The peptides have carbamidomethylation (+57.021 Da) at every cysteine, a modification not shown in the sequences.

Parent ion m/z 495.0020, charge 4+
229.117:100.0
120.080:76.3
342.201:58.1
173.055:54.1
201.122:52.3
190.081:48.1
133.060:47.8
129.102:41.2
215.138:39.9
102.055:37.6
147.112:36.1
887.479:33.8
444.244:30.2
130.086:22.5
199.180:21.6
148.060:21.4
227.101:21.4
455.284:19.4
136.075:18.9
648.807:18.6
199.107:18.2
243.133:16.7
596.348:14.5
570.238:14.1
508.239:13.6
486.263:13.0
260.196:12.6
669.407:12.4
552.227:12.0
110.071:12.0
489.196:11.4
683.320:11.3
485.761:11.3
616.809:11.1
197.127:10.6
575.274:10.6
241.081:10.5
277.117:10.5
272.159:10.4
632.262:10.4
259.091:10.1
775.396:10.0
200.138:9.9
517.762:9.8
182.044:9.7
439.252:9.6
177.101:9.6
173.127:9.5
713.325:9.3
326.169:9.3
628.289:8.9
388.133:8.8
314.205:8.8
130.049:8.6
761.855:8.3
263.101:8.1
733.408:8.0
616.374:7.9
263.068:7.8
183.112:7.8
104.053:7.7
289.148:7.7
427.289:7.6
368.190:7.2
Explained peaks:
b2+: 229.12
imm F: 120.08
b3+: 342.20
a2+: 201.12
y1-H2O+: 129.10
internal EI-CO: 215.14
imm E: 102.06
y1+: 147.11
y9+: 887.48
y9++: 444.24
y1-NH3+: 130.09
internal PE: 227.10
b4+: 455.28
y12++: 648.81
internal PE-CO: 199.11
internal EI: 243.13
y6+: 596.35
y14+++: 508.24
y10-CH4SO++ M+1: 486.26
y2+: 260.20
imm H: 110.07
internal PEFD: 489.20
y10-CH4SO++: 485.76
y12-CH4SO++: 616.81
y11++: 575.27
internal EF: 277.12
y10++: 517.76
y13++: 713.33
a3+: 314.21
y14++: 761.86
internal FD: 263.10
y7+: 733.41
internal DM[Oxidation]: 263.07
imm M: 104.05
a4+: 427.29
Peptide call: VEIIPEFDM[Oxidation]PGHGHAAIK (prob. 0.99)
Modifications: oxidation on M9; Calculated mass: 1975.9826 Da; Neutral mass: 1975.979 Da; Stretches of unproven order: V1-E2, P10-G11, G13-A16

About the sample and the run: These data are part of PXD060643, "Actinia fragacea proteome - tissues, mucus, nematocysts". Sample source (organism): Actinia fragacea. Protein cleavage by trypsin. The peptide ions were fragmented by HCD; the mass spectrometer was Q Exactive HF.